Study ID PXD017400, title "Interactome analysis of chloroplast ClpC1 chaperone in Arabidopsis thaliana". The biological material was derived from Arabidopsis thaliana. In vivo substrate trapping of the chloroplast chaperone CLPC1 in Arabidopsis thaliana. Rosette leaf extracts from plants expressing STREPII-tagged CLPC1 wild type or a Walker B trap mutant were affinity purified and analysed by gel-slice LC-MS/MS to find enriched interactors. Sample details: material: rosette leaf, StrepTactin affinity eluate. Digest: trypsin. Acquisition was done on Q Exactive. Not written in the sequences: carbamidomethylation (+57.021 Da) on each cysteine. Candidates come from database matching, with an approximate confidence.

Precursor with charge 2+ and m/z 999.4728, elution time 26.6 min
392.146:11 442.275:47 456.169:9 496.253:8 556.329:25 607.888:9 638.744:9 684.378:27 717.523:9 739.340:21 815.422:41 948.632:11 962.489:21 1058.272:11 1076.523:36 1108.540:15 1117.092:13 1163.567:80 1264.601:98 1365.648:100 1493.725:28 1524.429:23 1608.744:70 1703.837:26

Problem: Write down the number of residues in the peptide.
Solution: The peptide is 17 residues long.

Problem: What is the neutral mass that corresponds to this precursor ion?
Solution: Neutral mass: 1996.931 Da; formula: (m/z − 1.00728) × 2.

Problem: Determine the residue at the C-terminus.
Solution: The residue is arginine (R).

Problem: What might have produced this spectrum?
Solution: LFEDQTTSNFMQNPGIR (high)

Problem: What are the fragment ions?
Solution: FED internal = 392.146, y4 = 442.275, y5 = 556.329, y6 = 684.378, y7 = 815.422, y8 = 962.489, y9 = 1076.523, y10 = 1163.567, y11 = 1264.601, y12 = 1365.648, y13 = 1493.725, y14 = 1608.744

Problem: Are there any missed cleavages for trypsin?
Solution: None present.

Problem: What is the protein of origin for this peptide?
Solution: (thale cress) hypothetical protein (At5g14970, A0A7G2F7N6), residues 290 to 306; the same sequence is also encoded elsewhere (other genes: 3).

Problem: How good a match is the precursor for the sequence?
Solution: The theoretical m/z is 999.4729, which gives an error of -0.1 ppm.